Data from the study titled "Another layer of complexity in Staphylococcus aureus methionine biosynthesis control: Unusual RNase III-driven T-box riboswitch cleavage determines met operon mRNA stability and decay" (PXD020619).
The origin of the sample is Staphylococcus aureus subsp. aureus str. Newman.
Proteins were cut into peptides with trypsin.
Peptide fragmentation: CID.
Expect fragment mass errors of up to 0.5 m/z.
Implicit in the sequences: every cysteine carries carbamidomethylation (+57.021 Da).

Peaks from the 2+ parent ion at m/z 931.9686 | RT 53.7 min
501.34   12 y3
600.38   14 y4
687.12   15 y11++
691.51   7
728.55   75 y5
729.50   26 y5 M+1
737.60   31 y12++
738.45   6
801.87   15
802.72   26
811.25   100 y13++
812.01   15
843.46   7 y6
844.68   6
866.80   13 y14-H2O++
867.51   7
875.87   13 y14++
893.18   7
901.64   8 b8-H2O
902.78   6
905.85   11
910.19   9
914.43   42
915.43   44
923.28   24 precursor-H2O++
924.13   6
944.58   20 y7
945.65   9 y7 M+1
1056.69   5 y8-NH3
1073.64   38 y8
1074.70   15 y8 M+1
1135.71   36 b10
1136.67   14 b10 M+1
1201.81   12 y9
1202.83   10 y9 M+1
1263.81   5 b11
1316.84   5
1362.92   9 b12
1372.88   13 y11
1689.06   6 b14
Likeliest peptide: IEFTGNKETDKVYYR, probability 99%
Modifications: none; Elemental formula: C84H127N21O27; Monoisotopic mass: 1861.9210 Da; Explained intensity: 72%; Cleavages seen: 12 of 14; Residues the ladder does not order: G5-N6